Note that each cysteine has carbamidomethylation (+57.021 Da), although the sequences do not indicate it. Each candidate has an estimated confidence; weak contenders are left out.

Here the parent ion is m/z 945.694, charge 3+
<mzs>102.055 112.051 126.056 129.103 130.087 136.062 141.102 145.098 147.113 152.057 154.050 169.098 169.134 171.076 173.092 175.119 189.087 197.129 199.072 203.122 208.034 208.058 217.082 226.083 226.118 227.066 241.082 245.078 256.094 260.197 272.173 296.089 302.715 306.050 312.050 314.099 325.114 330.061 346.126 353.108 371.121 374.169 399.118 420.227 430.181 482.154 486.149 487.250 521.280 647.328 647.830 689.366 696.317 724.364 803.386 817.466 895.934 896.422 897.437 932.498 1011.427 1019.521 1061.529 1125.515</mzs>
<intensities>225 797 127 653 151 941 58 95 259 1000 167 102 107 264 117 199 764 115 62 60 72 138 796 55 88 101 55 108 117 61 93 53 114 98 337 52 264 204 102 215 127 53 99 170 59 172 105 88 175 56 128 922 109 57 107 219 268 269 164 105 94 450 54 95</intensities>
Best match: SEEDS(ph)GEDDGEDDENISDKPATCIK
Match probability: 98%
Other possibilities: none in contention
Monoisotopic mass: 2834.0597 Da
Explained intensity: 41%
Source protein: Geranylgeranyl pyrophosphate synthetase (NCU09356, Q7S2N2)
Position in protein: 462-486
Order taken from the database: S1-E2, D4-E7, G10-E11, D12-I16, P20-A21
Peak labels: 102.055 -> Imm-E; 129.103 -> y1-H2O; 130.087 -> y1-NH3; 147.113 -> y1; 189.087 -> a2; 199.072 -> b2-H2O; 217.082 -> b2; 260.197 -> y2; 346.126 -> b3; 420.227 -> y3; 521.280 -> y4; 689.366 -> y6; 803.386 -> y14++; 817.466 -> y7; 896.422 -> y16++; 932.498 -> y8; 1011.427 -> y18++; 1019.521 -> y9

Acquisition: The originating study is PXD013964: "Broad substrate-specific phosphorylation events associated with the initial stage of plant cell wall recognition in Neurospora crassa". The sample material stems from Neurospora crassa. Conditions of this sample: strain: FGSC 2489; genotype: wild type; medium: Vogel's salts, pre-grown on 2% sucrose; treatment: D-galacturonic acid + L-rhamnose; dose: 1 mM each; time: 2 minute; extract: IMAC phosphopeptide enrichment. Protein cleavage by trypsin. The instrument was Q Exactive.